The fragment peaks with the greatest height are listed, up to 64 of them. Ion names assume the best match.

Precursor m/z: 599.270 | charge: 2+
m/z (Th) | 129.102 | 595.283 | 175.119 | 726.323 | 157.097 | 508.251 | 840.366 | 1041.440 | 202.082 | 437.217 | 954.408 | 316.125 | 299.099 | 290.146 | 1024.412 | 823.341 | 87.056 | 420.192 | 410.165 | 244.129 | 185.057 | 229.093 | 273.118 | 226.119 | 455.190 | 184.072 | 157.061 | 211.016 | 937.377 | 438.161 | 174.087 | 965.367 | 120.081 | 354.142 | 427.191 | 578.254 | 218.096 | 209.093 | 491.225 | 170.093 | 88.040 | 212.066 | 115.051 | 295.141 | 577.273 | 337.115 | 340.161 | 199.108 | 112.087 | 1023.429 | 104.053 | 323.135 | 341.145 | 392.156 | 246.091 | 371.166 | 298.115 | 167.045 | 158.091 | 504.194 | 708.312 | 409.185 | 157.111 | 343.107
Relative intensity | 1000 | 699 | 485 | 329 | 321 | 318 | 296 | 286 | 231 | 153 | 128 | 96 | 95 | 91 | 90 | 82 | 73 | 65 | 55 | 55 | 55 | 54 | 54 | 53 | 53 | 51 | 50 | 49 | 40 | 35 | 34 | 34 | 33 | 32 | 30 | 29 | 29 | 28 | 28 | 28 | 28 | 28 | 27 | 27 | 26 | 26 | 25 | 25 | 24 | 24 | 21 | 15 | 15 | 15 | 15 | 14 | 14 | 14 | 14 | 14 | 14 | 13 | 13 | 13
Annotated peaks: imm(N) (87.056), imm(D) (88.040), imm(M) (104.053), imm(R-NH3) (112.087), imm(F) (120.081), a2 (129.102), b2 (157.097), y1-NH3 (158.091), internal SN-CO (174.087), y1 (175.119), internal SN-H2O (184.072), internal SN (202.082), internal NM-CO (218.096), b3-H2O (226.119), internal NN (229.093), b3 (244.129), internal NM (246.091), y2-NH3 (273.118), y2 (290.146), internal SNN-H2O (298.115), internal SNN (316.125), b4-H2O (340.161), b4-NH3 (341.145), y3-NH3 (420.192), y3 (437.217), b5-NH3 (455.190), y4-NH3 (491.225), y4 (508.251), y5-H2O (577.273), y5-NH3 (578.254), y5 (595.283), y6-H2O (708.312), y6 (726.323), y7-NH3 (823.341), y7 (840.366), y8-NH3 (937.377), y8 (954.408), y9-NH3 (1024.412), y9 (1041.440)
Best candidate: GVSNNMSAFDR [secure, 99%]
Modified residues: none
Chemical formula: C48H76N16O18S
Monoisotopic mass: 1196.5244 Da
Share of listed intensity explained: 88%
Backbone bonds with an ion: 9 of 10
Neutral mass: 1196.525 Da

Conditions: Sample details: organism: human gut metagenome; material: feces; clinical group: idiopathic REM sleep behaviour disorder. The peptides result from digestion with trypsin. These spectra were measured on Q Exactive HF.